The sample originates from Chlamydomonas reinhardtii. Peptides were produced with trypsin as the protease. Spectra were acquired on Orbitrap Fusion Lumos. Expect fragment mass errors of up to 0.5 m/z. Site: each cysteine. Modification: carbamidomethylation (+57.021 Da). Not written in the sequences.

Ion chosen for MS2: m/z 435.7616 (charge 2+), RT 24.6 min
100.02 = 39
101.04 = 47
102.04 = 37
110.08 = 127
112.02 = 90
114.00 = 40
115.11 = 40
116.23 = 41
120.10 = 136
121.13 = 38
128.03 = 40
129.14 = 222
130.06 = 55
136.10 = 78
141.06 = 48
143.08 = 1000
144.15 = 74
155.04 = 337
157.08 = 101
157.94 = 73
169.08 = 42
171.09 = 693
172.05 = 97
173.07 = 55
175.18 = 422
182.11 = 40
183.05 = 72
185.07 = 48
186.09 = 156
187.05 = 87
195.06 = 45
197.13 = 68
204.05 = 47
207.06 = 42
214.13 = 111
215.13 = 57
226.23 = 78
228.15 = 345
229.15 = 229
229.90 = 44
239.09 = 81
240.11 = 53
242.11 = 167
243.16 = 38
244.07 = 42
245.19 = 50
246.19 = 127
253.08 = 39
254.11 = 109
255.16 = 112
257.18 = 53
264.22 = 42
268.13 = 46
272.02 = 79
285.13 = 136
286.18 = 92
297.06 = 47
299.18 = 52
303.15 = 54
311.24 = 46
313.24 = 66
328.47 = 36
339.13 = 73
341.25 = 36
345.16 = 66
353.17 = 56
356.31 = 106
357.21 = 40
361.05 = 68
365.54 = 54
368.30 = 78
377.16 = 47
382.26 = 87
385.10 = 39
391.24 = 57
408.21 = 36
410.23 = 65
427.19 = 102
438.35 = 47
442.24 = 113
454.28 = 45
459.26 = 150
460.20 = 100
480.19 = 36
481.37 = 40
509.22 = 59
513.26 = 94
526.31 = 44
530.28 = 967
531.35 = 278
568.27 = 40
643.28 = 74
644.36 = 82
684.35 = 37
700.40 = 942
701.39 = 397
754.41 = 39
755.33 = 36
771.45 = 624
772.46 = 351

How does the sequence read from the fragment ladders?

Converting the precursor at m/z 435.7616 (2+) to neutral mass gives 869.509 Da.

We read the y series from the C-terminus, starting from water plus a proton (19.018):
y1 175.18: +156.16 = R
y2 246.19: +71.01 = A
y3 345.16: +98.97 = V
y4 459.26: +114.10 = N
y5 530.28: +71.02 = A
y7 700.40: +170.12 = possibly A + V, or G + L/I
y8 771.45: +71.05 = A
The gap from the last y ion to the whole peptide (MH+) is 99.07, which corresponds to V

b ladder, starting at 1.007 for a proton, read from the N-terminus:
b2 171.09: +170.08 = possibly A + V, or G + L/I
b3 228.15: +57.06 = G
b4 341.25: +113.10 = L/I
b6 526.31: +185.06 = possibly A + N, or G + K/Q
Spacing between the final b ion and MH+ minus water: 326.20 = tentatively Y + Y

matched_peptide = VAGLANVAR; calculated_mass = 869.508 Da. The masses do not tell L from I, so that choice is not read from the ladders.

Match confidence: 99%
Fragment ions:
a(2): 143.08
y(5): 530.28
y(7): 700.40
b(2): 171.09
y(8): 771.45
y(1): 175.18
y(7) 13C: 701.39
y(8) 13C: 772.46
b(3): 228.15
y(5) 13C: 531.35
y(4): 459.26
y(2): 246.19
y(4)-NH3: 442.24
y(1)-H2O: 157.08
y(5)-NH3: 513.26
y(3): 345.16
b(6)-NH3: 509.22
b(6): 526.31
y(8)-NH3: 754.41
b(4): 341.25